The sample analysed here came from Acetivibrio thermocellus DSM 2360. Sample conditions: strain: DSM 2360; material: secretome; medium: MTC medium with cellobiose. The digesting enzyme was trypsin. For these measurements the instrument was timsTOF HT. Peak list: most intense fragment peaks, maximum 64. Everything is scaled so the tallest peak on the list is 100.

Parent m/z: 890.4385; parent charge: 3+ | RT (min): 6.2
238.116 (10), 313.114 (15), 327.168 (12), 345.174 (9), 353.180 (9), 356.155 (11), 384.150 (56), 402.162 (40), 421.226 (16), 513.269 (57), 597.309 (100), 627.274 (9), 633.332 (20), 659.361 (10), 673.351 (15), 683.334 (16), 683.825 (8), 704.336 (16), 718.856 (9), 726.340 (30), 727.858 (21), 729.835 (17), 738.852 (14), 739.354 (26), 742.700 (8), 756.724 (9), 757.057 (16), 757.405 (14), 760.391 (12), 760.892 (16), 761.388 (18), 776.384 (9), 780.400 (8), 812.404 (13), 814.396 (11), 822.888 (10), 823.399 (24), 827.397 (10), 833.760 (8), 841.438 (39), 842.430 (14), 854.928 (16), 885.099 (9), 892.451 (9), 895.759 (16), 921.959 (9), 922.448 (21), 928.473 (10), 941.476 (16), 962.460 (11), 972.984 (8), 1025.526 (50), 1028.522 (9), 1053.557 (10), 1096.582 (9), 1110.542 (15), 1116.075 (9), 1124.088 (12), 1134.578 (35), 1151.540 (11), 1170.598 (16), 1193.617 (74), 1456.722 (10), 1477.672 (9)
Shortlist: not identified